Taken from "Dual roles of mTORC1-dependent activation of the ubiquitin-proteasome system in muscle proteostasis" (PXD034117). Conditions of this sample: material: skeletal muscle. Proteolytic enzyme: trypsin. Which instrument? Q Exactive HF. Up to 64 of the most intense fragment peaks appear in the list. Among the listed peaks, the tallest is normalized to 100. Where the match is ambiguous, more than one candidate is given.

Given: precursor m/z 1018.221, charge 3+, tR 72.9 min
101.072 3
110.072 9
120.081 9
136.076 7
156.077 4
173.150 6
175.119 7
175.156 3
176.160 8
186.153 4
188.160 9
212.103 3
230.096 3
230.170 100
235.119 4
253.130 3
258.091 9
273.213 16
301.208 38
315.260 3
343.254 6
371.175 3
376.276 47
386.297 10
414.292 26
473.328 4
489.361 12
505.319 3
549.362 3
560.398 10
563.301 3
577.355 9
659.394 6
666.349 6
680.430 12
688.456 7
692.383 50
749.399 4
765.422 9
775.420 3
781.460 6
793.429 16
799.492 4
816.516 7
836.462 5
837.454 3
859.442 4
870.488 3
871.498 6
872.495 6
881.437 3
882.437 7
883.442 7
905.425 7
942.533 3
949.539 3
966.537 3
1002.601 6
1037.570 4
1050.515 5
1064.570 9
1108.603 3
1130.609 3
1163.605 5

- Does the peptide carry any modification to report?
  Yes, modified as follows: a TMT 6/10/11-plex tag on the N-terminus, carbamidomethylation on C7, a TMT 6/10/11-plex tag on K14 and a TMT 6/10/11-plex tag on K20.

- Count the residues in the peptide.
  The peptide has 20 residues.

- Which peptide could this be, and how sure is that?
  [TMT6plex]-AIYDTPC[Carbamidomethyl]IQAESDK[TMT6plex]WQQALK[TMT6plex]
Posterior probability: 0.99

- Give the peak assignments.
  {"y1": 376.276, "y2": 489.361, "y3": 560.398, "y4": 688.456, "y5": 816.516, "y6": 1002.601, "y7^2+": 680.430, "y9^2+": 781.460, "y15^2+": 1130.609, "b1": 301.208, "b2": 414.292, "b3": 577.355, "b4": 692.383, "b5": 793.429, "b7": 1050.515, "b8": 1163.605, "y5-NH3": 799.492, "y11-H2O^2+": 872.495, "b5-H2O": 775.420, "a1": 273.213, "a2": 386.297, "a3": 549.362, "internal-PC[Carbamidomethyl]-CO": 230.096, "internal-PC[Carbamidomethyl]": 258.091, "internal-PC[Carbamidomethyl]I": 371.175, "immonium Q": 101.072, "immonium Y": 136.076, "tag ion": 230.170}